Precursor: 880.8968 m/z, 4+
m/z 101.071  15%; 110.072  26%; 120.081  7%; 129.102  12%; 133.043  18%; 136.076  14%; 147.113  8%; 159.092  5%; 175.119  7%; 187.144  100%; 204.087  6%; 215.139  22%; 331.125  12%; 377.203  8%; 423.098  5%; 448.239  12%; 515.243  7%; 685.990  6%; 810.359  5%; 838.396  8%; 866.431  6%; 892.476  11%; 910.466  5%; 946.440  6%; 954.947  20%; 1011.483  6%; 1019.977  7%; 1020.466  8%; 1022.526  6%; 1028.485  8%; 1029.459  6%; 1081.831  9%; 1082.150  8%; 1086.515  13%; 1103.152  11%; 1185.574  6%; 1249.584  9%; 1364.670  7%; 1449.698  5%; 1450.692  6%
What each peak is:
147.113: y1 +K
377.203: y3 +TE
448.239: y4 +A
866.431: y8
515.243: y9^2+ +Y
1086.515: y10 +G
1249.584: y11 +Y
1449.698: y13 +SL
215.139: b2 +TL
129.102: y1-H2O
1011.483: y9-H2O
1185.574: y11-CH4SO
187.144: a2
423.098: internal C(+57.02)M(+15.99)D
101.071: imm Q
110.072: imm H
133.043: imm C(cam)
136.076: imm Y
159.092: imm W
1450.692: y13 isotope
Leading candidate: TLC(+57.02)M(+15.99)DAVQHWGNQYDVHSLYGYSM(+15.99)AIATEK, probability 90%
Explained intensity: 65%
Cleavages seen: 9 of 29
Order not shown by the fragments: T1-L2, C3-H17, S18-L19, S23-I26, T28-E29

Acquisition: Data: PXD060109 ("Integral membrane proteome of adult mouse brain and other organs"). Organism(s): Mus musculus. Label-free quantitative proteomics of integral membrane fractions from brain and other organs of adult wild-type mice, used to compare the abundance of calcium transport systems (PMCA, NCX, SERCA) across tissues. There is one run per tissue. The sample: genotype: wild type; material: intestine; extract: integral membrane fraction (carbonate-extracted); time: adult. The sample was digested using trypsin.